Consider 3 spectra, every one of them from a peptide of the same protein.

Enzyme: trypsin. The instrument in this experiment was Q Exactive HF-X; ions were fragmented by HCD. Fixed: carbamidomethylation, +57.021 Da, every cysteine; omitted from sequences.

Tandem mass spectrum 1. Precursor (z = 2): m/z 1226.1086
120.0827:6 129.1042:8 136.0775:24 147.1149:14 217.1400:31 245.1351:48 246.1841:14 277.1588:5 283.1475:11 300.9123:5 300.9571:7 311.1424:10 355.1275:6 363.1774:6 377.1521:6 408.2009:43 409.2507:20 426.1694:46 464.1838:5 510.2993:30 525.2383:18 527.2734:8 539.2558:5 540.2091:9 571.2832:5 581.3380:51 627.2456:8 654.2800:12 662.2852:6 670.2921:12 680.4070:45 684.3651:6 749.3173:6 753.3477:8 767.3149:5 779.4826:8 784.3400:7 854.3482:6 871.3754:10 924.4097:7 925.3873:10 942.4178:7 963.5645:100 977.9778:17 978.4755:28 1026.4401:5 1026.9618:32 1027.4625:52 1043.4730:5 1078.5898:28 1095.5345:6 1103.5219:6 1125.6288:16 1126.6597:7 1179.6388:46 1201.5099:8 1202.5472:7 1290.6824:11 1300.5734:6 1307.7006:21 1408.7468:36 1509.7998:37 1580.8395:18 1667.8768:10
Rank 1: MIYFDNSATTQTDPSVVATYVK [0.99]
Peak identities: y1 147.1149 | y2 246.1841 | y3 409.2507 | y4 510.2993 | y5 581.3380 | y6 680.4070 | y7 779.4826 | y9 963.5645 | y10 1078.5898 | y11 1179.6388 | y12 1307.7006 | y13 1408.7468 | y14 1509.7998 | y15 1580.8395 | y16 1667.8768 | b2 245.1351 | b3 408.2009 | b6 784.3400 | b7 871.3754 | b8 942.4178 | b9 1043.4730 | y1-H2O 129.1042 | y12-NH3 1290.6824 | y20-NH3++ 1095.5345 | b6-NH3 767.3149 | b7-NH3 854.3482 | b8-H2O 924.4097 | b8-NH3 925.3873 | b9-NH3 1026.4401 | a2 217.1400 | int. IY 277.1588 | int. YF-CO 283.1475 | int. YF 311.1424 | int. FDN 377.1521 | int. YFD 426.1694 | int. FDNS 464.1838 | int. IYFD 539.2558 | imm F 120.0827 | imm Y 136.0775

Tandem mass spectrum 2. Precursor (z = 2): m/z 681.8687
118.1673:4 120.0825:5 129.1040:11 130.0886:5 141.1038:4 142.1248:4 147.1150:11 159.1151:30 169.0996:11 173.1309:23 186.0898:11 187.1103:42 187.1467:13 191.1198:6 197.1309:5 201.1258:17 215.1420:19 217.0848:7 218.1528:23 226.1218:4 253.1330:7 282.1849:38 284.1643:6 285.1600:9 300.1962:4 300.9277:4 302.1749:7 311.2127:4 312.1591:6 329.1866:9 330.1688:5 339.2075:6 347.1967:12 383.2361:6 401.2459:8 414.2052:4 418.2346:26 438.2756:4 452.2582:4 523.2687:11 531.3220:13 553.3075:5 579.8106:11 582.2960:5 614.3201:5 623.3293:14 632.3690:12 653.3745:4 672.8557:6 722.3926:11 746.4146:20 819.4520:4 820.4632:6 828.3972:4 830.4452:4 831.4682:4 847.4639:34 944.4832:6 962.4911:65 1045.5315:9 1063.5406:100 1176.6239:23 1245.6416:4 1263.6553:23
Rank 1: VSLTDTNTLAEAK [0.99]
Peak identities: y1 147.1150 | y2 218.1528 | y3 347.1967 | y4 418.2346 | y5 531.3220 | y6 632.3690 | y7 746.4146 | y8 847.4639 | y9 962.4911 | y10 1063.5406 | y11 1176.6239 | y12 1263.6553 | b2 187.1103 | b3 300.1962 | b4 401.2459 | y1-H2O 129.1040 | y1-NH3 130.0886 | y2-NH3 201.1258 | y3-H2O 329.1866 | y3-NH3 330.1688 | y9-H2O 944.4832 | y10-H2O 1045.5315 | y10-H2O++ 523.2687 | y11-H2O++ 579.8106 | y12-H2O 1245.6416 | y12-H2O++ 623.3293 | b2-H2O 169.0996 | b3-H2O 282.1849 | b4-H2O 383.2361 | a2 159.1151 | int. LT-CO 187.1467 | int. LT-H2O 197.1309 | int. LT 215.1420 | int. TD 217.0848 | int. SLT-H2O 284.1643 | int. SLT 302.1749

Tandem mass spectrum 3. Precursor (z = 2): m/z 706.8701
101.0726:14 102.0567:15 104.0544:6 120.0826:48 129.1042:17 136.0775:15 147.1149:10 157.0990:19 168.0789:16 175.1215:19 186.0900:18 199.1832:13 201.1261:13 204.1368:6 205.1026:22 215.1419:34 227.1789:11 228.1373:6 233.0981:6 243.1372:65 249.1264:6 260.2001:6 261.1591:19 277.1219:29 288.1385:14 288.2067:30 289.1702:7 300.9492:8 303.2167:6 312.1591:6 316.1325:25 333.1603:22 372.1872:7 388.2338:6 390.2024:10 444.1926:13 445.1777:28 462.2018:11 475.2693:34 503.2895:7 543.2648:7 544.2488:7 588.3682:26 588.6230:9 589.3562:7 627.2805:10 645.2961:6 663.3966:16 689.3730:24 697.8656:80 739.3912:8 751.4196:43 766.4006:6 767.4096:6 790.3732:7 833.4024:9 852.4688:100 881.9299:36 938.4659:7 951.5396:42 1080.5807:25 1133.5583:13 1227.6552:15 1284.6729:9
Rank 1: QGFEVTYLSVNR [0.99]
Peak identities: y1 175.1215 | y3 388.2338 | y4 475.2693 | y6 751.4196 | y7 852.4688 | y8 951.5396 | y9 1080.5807 | y10 1227.6552 | y11 1284.6729 | b2 186.0900 | b3 333.1603 | b4 462.2018 | b8 938.4659 | b2-H2O 168.0789 | b3-NH3 316.1325 | b4-H2O 444.1926 | b4-NH3 445.1777 | b5-H2O 543.2648 | b5-NH3 544.2488 | b6-NH3 645.2961 | a1 101.0726 | prec-H2O++ 697.8656 | int. VT 201.1261 | int. FE-CO 249.1264 | int. FE 277.1219 | imm E 102.0567 | imm F 120.0826 | imm Y 136.0775

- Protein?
  Cysteine desulfurase family protein (RAK27_16265, A0AAW9JX89, Carnobacterium maltaromaticum).

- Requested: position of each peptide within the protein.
  MIYFDNSATTQTDPSVVATYVK (1-22), QGFEVTYLSVNR (111-122), VSLTDTNTLAEAK (350-362).

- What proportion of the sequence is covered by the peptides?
  47 of its 379 residues (12%).